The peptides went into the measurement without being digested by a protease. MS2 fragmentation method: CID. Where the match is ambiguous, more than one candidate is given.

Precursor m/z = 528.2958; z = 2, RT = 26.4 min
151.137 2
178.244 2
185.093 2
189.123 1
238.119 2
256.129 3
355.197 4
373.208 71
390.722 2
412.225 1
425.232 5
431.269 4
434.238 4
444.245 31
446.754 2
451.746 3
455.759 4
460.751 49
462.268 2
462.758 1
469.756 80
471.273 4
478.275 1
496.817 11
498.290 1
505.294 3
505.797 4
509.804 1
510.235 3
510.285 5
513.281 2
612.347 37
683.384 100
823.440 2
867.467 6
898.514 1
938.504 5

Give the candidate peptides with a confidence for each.
SPRTAVAPSAV
Posterior probability: 0.99

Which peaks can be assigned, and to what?
185.093 b2
189.123 y2
238.119 internal APS-H2O
256.129 internal APS
355.197 y4-H2O
373.208 y4
390.722 b8++
425.232 b9-H2O++
434.238 b9++
444.245 y5
460.751 b10-H2O++
469.756 b10++
513.281 b5
612.347 b6
683.384 b7
867.467 b9
938.504 b10

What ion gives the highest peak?
The annotation at m/z 683.384 is b7, which stands for the first 7 residues (SPRTAVA), charge 1+.

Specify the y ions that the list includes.
y2, y4 and y5.

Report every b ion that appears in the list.
b2, b5, b6, b7, b8, b9 and b10.

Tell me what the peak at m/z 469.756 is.
Peak m/z 469.756 -> b10++: the first 10 residues (SPRTAVAPSA), charge 2+.